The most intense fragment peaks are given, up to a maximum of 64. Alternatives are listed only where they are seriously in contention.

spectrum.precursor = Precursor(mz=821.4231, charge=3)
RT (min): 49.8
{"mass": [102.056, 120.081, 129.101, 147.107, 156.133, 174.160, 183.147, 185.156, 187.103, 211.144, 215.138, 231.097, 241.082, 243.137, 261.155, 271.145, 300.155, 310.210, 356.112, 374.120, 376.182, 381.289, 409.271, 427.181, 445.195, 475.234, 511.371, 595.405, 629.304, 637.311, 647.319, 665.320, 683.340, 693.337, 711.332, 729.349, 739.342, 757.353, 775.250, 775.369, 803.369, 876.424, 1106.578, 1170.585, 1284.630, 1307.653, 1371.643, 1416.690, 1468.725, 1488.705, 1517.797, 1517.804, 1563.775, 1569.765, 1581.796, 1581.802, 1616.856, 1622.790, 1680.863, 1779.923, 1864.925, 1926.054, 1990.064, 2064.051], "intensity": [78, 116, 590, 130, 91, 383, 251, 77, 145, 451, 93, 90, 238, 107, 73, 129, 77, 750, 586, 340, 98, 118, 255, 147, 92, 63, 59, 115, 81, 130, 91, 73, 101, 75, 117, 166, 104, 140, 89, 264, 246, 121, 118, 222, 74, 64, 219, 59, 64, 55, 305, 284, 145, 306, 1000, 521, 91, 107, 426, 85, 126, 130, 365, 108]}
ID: EEDVPLVVPISNPEHLEM(+15.99)IGTK (0.90)
Modifications: oxidation on M18
Theoretical neutral mass: 2461.2410 Da
Mass error: +2.6 ppm
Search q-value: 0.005
Order taken from the database: E1-D3, P5-L6, P9-I10, P13-K22
Peak identities:
1170.59 y10+
1284.63 y11+
1371.64 y12+
1581.80 y14+
1680.86 y15+
1779.92 y16+
1990.06 y18+
374.12 b3+
129.10 y1-H2O+
1106.58 y10-CH4SO+
1307.65 y12-CH4SO+
1517.80 y14-CH4SO+
1563.78 y14-H2O+
1616.86 y15-CH4SO+
241.08 b2-H2O+
356.11 b3-H2O+
665.32 b6-H2O+
102.06 a1+
231.10 a2+
310.21 internal VPL

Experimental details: Enzymatic digestion was performed using trypsin.